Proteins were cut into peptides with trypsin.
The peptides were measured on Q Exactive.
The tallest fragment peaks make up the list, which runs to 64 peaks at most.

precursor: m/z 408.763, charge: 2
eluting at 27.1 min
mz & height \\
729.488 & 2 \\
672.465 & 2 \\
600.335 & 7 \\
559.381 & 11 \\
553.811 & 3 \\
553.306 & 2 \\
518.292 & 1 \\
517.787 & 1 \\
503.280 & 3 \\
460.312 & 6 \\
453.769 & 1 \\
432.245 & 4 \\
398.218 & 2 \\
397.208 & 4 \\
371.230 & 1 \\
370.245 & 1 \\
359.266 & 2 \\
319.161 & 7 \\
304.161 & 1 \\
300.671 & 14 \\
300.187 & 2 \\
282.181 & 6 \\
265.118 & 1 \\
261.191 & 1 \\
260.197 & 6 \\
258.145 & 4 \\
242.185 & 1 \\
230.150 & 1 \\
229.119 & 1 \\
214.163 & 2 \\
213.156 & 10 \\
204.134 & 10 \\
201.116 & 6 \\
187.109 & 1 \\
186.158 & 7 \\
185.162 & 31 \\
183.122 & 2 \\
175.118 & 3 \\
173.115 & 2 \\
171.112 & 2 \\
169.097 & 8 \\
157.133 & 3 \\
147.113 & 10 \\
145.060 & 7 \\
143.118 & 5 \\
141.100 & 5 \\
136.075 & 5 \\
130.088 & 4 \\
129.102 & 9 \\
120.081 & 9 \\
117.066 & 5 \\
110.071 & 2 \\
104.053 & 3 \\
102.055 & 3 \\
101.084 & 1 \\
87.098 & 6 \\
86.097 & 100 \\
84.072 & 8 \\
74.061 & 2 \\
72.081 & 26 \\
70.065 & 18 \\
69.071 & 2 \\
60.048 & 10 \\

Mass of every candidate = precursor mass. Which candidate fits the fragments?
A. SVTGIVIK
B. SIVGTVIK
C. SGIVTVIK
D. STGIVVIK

Choose C, SGIVTVIK. Matched fragment ions of the b and y series: 5 for A, 6 for B, 9 for C and 4 for D.

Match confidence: 0.99
Peak assignments:
| m/z | ion |
|---|---|
| 72.081 | Imm-V |
| 74.061 | Imm-T |
| 86.097 | Imm-L/I |
| 117.066 | a2 |
| 129.102 | y1-H2O |
| 130.088 | y1-NH3 |
| 143.118 | int GI-CO |
| 145.060 | b2 |
| 147.113 | y1 |
| 171.112 | int GI |
| 230.150 | a3 |
| 242.185 | y2-H2O |
| 258.145 | b3 |
| 260.197 | y2 |
| 359.266 | y3 |
| 371.230 | int GIVT |
| 460.312 | y4 |
| 559.381 | y5 |
| 672.465 | y6 |
| 729.488 | y7 |